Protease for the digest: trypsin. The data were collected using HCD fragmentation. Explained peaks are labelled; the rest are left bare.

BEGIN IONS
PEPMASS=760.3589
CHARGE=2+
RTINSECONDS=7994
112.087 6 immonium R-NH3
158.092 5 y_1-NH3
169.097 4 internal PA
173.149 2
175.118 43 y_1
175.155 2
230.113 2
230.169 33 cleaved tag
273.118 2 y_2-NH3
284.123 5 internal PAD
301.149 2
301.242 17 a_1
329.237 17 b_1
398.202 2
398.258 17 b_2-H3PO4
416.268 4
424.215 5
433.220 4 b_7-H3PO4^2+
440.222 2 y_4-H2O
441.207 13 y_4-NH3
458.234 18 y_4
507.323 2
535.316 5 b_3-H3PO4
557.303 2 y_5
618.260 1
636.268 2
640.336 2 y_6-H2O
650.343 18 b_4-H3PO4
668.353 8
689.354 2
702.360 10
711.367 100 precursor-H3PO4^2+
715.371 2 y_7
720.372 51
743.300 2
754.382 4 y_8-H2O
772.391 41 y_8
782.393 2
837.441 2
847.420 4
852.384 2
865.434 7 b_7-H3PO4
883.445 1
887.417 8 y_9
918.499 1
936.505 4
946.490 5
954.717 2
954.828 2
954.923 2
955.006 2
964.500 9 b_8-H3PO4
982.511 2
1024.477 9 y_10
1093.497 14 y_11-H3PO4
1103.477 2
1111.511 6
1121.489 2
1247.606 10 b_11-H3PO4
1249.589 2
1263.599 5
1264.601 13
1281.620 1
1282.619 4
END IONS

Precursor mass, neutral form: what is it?
In daltons, 1518.703, from (m/z − 1.00728) × 2.

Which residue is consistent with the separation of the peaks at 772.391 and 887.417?
The gap comes to 115.026. The residue that fits is aspartate (D), residue mass 115.027.

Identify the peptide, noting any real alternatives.
(+229.16)-VS(+79.97)HDGGTVPADR (high)

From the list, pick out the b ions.
b1.

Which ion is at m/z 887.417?
The identity of the m/z 887.417 peak is y_9: the last 9 residues (DGGTVPADR), charge 1+.